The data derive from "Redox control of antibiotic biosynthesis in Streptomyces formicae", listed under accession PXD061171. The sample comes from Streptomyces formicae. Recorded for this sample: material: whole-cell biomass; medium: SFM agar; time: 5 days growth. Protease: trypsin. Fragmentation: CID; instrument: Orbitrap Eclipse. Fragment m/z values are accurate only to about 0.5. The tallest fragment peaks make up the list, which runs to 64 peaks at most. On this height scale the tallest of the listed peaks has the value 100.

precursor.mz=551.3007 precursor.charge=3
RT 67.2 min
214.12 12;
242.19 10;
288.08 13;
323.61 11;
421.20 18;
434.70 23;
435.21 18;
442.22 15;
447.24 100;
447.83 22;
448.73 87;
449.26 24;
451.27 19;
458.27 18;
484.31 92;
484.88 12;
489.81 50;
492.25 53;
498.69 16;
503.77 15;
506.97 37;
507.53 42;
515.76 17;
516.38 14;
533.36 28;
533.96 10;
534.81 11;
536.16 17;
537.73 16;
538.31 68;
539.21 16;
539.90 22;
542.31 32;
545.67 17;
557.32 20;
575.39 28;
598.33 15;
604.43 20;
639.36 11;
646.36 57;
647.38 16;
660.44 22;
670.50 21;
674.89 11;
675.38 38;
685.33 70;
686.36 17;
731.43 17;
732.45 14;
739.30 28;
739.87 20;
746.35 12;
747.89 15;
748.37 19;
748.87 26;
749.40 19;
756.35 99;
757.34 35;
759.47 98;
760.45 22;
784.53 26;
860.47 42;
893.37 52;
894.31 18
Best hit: [TMTpro]-AAQALHAFYAER
Confidence: 0.99
Modified residues: a TMTpro tag on the N-terminus | Precursor mass error: -0.0 ppm | Cleavages seen: 8 of 11 | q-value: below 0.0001 | Source protein: Transcriptional regulator, TetR family (KY5_5937c, A0A291QHN7) | Neutral mass: 1650.880 Da | Order not fixed by the main ion series: A1-Q3, Y9-A10
Ions assigned:
b2 or y7²⁺ 447.24
b6²⁺ 448.73
b7²⁺ 484.31
y8²⁺ 503.77
y4 538.31
b3-H2O 557.32
b3 575.39
b4 646.36
b4 13C 647.38
b10²⁺ 674.89
y5 685.33
y5 13C 686.36
b11²⁺ 739.87
y6 756.35
y6 13C 757.34
b5 759.47
b5 13C 760.45
y7 893.37
y7 13C 894.31